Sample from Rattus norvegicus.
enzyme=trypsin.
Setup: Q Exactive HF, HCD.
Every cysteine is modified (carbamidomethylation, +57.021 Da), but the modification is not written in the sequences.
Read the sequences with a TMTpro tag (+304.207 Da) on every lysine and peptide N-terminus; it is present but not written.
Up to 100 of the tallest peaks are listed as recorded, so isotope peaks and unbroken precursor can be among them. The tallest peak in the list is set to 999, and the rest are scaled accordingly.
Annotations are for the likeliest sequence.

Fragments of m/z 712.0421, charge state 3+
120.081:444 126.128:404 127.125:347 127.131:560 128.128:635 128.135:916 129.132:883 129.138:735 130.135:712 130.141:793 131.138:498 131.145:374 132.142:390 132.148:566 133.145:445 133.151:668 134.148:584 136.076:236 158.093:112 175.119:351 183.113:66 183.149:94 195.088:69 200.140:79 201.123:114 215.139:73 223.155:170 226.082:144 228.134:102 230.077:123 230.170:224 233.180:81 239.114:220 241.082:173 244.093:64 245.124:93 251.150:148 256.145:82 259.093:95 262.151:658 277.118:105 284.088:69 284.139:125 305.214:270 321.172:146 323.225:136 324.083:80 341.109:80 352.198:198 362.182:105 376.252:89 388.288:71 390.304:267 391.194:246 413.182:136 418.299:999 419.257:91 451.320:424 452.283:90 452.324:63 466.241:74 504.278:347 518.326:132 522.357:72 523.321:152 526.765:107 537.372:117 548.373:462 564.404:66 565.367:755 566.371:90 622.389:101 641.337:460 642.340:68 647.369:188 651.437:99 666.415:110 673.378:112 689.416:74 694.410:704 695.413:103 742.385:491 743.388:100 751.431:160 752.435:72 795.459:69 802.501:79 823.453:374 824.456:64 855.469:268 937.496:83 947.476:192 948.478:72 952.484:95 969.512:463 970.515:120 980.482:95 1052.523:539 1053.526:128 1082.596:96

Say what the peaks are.
imm F 120.08, reporter 126.13, reporter 127.13, reporter 127.13, reporter 128.13, reporter 128.14, reporter 129.13, reporter 129.14, reporter 130.14, reporter 130.14, reporter 131.14, reporter 131.15, reporter 132.14, reporter 132.15, reporter 133.15, reporter 133.15, reporter 134.15, y1-NH3 158.09, y1 175.12, int IN-CO 200.14, int LT 215.14, int HI-CO 223.16, int EN-H2O 226.08, int IN 228.13, int ND 230.08, int TH 239.11, int EE-H2O 241.08, int EN 244.09, y2-NH3 245.12, int HI 251.15, int EE 259.09, y2 262.15, int FE 277.12, intact tag 305.21, y5^2 321.17, int LTH 352.20, a1 390.30, y3 391.19, b1 418.30, int NLTH 466.24, y4 504.28, a2 537.37, b2 565.37, b2 iso1 566.37, y5 641.34, y5 iso1 642.34, a3 666.42, b3 694.41, b3 iso1 695.41, y6 742.39, y6 iso1 743.39, a4 795.46, b4 823.45, b4 iso1 824.46, y7 855.47, b5 937.50, y8-NH3 952.48, y8 969.51, y8 iso1 970.52, b6 1052.52, b6 iso1 1053.53, y9 1082.60

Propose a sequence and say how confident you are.
* LFEENDINLTHIESR 0.99